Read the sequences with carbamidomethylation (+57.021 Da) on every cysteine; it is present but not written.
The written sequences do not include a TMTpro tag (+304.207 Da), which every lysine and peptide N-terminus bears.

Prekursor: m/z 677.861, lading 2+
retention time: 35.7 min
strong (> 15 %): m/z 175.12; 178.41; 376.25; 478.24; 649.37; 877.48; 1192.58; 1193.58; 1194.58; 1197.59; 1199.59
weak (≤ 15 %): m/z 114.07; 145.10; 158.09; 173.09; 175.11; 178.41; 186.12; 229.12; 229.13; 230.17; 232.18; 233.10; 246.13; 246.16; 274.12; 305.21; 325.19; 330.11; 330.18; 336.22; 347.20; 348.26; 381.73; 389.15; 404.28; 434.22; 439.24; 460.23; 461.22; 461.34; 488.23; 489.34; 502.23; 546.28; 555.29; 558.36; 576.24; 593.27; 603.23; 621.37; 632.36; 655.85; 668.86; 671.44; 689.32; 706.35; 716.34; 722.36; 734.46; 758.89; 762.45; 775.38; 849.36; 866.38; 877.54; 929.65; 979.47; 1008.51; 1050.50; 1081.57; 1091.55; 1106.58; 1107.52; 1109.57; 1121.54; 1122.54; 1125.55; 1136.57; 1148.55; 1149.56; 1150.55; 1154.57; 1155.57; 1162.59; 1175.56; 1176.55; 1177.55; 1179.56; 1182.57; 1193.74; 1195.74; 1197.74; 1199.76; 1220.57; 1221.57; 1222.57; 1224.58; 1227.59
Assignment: ALCLDMTAR
Probability: 99%
PTMs: only the fixed ones; Formula: C50[13C]7H100N14[15N]2O17S2; Theoretical neutral mass: 1353.7069 Da; Intensity explained: 37%; Bonds covered: 8 of 8; Precursor neutral mass: 1353.707 Da; Order not shown by the fragments: none
Interpreted peaks:
y4: 478.24
b5: 877.48
y1: 175.12
b1: 376.25
b3: 649.37
y8: 979.47
b2: 489.34
y7: 866.38
b7: 1109.57
b6: 1008.51
y2-17: 229.13
b4: 762.45
int CLD: 389.15
y2: 246.16
y1-17: 158.09
a1: 348.26
y6: 706.35
precursor-18(2+): 668.86
y3-17: 330.18
y5-17: 576.24
tag ion: 305.21
y3: 347.20
y5: 593.27
y4-17: 461.22
b7-18: 1091.55
a3: 621.37
int LCLD: 502.23
y4-18: 460.23
y7-17: 849.36
a4: 734.46
y6-17: 689.32
a7: 1081.57
b8-18: 1162.59
a2: 461.34

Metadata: Source species: Homo sapiens. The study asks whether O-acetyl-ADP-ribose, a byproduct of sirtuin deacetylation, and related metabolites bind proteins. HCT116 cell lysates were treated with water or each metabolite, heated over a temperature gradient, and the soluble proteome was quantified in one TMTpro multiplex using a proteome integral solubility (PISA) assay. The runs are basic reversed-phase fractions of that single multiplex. Conditions of this sample: strain: HCT116; material: cell lysate; extract: soluble fraction after 48-58 °C heat gradient; multiplexed treatments: water control, O-acetyl-ADP-ribose, ADP-ribose, nicotinamide, NAD, AMP (1 mM each). Digestion: trypsin. The fragmentation method was HCD, and the measurements were made on Orbitrap Fusion Lumos.